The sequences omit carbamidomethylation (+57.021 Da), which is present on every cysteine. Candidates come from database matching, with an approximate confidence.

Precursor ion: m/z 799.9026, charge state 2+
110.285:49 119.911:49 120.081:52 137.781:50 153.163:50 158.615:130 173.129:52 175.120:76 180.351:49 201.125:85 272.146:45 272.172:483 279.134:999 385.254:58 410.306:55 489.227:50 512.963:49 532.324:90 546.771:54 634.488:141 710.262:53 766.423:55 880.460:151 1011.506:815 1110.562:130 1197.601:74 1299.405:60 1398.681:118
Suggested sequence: VTSNSVMNSFFIPR
Estimated probability: 99%
Theoretical neutral mass: 1597.7923 Da
Precursor error: -1.0 ppm
Share of listed intensity explained: 56%
Bonds covered: 10 of 13
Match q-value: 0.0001
Species: Escherichia coli
Observed mass: 1597.791 Da
Assigned peaks: 1011.506 = y(8) | 272.172 = y(2) | 880.460 = y(7) | 1110.562 = y(9) | 1398.681 = y(12) | 532.324 = y(4) | 201.125 = b(2) | 175.120 = y(1) | 1197.601 = y(10) | 385.254 = y(3) | 766.423 = y(6) | 173.129 = a(2) | 120.081 = immonium F | 489.227 = b(5)

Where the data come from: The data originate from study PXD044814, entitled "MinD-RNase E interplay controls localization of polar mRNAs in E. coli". Species of origin: Escherichia coli. The sample: strain: chi1488 (minicell-producing); material: minicells (cell poles); extract: anti-GFP pull-down of MS2-GFP-bound RNA, on-bead tryptic digest. Protein digestion was performed with trypsin. The measurements were made on Q Exactive Plus. Fragment m/z values are singly charged equivalents where a charge could be assigned, and as recorded otherwise.